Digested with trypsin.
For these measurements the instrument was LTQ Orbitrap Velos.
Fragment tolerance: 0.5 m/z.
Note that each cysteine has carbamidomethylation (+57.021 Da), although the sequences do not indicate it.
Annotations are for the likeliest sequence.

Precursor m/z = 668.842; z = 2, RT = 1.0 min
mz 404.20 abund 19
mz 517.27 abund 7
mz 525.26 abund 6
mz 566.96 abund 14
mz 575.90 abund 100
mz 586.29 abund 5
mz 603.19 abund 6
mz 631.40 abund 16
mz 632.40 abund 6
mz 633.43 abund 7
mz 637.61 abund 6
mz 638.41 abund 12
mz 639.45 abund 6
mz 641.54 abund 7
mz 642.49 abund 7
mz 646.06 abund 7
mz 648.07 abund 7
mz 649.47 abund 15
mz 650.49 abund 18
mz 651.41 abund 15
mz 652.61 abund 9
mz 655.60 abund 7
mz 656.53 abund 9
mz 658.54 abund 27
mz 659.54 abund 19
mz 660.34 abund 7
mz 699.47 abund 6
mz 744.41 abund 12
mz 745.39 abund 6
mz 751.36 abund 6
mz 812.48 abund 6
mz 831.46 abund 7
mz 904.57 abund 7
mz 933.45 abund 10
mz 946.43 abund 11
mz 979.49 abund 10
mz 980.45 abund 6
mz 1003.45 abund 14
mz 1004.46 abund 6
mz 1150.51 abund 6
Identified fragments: 404.20 y3; 517.27 y4; 566.96 y10-H2O²⁺; 575.90 y10²⁺; 631.40 y5; 632.40 y5 isotope; 744.41 y6; 745.39 y6 isotope; 831.46 y7; 933.45 b9; 946.43 y8; 1003.45 y9; 1004.46 y9 isotope; 1150.51 y10
Matches:
* SVFGN[+0.9840]SLNITQR (95%)
Elemental formula: C57H93N17O20
Measured neutral mass: 1335.669 Da